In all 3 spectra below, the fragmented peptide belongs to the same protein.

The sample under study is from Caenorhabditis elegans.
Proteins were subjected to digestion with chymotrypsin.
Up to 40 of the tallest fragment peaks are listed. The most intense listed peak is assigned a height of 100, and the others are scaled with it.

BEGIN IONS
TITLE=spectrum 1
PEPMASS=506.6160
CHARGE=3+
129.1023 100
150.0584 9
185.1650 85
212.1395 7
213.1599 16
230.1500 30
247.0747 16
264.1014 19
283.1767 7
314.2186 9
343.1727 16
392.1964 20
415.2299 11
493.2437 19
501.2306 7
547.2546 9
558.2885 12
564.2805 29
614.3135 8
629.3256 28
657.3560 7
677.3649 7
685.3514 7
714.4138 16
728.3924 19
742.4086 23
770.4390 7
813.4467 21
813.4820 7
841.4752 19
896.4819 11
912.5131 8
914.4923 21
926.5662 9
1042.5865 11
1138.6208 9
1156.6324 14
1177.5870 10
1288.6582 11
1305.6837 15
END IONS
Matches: {"IVKGKEDALATKNM": 0.99}
Fragment ions: 185.1650 a2 | 230.1500 int TK | 564.2805 y5 | 392.1964 y3 | 841.4752 b8 | 264.1014 y2 | 493.2437 y4 | 213.1599 b2 | 247.0747 y2-NH3 | 1305.6837 y12 | 415.2299 int ATKN | 1288.6582 y12-NH3 | 1177.5870 y11 | 547.2546 y5-NH3 | 150.0584 y1 | 314.2186 int KGK | 677.3649 y6 | 212.1395 int TK-H2O | 770.4390 b7 | 813.4820 a8

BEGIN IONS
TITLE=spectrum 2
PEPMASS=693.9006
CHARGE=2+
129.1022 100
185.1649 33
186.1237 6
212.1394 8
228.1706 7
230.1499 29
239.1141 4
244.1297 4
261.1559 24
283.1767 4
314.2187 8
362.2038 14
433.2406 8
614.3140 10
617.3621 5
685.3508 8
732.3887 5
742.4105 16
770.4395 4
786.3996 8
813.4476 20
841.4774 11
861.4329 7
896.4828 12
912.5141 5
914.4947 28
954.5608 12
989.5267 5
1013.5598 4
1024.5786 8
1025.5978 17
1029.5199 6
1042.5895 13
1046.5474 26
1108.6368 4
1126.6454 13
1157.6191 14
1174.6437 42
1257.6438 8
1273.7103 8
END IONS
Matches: {"IVKGKEDALATKN": 0.99}
Fragment ions: 1174.6437 y11 | 185.1649 a2 | 230.1499 int TK | 1046.5474 y10 | 261.1559 y2 | 1025.5978 b10 | 362.2038 y3 | 1157.6191 y11-NH3 | 1126.6454 b11 | 954.5608 b9 | 841.4774 b8 | 433.2406 y4 | 1273.7103 y12 | 212.1394 int TK-H2O | 314.2187 int KGK | 228.1706 int VK | 861.4329 y8 | 186.1237 int KG | 1029.5199 y10-NH3 | 617.3621 y6 | 989.5267 y9 | 732.3887 y7 | 770.4395 b7 | 1108.6368 b11-H2O | 244.1297 y2-NH3

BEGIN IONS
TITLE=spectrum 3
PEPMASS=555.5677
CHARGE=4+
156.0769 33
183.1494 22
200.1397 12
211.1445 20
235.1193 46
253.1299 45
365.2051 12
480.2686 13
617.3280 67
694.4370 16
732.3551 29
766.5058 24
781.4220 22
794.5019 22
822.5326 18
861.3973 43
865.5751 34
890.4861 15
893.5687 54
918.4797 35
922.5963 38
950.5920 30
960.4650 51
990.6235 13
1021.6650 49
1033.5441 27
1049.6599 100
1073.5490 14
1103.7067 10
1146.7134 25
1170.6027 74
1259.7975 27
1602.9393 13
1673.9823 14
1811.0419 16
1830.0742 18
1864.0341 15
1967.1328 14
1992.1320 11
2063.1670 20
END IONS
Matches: {"GVAKKRPNVVPIVEDARHPH": 0.99}
Fragment ions: 1049.6599 b10 | 1170.6027 y10 | 617.3280 y5 | 960.4650 y8 | 1021.6650 a10 | 235.1193 y2-H2O | 253.1299 y2 | 861.3973 y7 | 922.5963 a9 | 156.0769 y1 | 950.5920 b9 | 732.3551 y6 | 1259.7975 b12 | 1146.7134 b11 | 781.4220 y14-H2O++ | 183.1494 int PI-CO | 211.1445 int PI | 2063.1670 y18 | 1830.0742 b17 | 1864.0341 y16 | 1073.5490 y9 | 1673.9823 b16 | 1967.1328 b18 | 1602.9393 b15 | 200.1397 a3 | 365.2051 int ARH | 1992.1320 y17

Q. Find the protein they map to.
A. rRNA 2'-O-methyltransferase fibrillarin (fib-1, Q22053).

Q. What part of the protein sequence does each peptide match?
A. IVKGKEDALATKN (129-141), IVKGKEDALATKNM (129-142), GVAKKRPNVVPIVEDARHPH (233-252).

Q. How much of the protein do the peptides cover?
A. 34 of 352 amino acid residues (10%).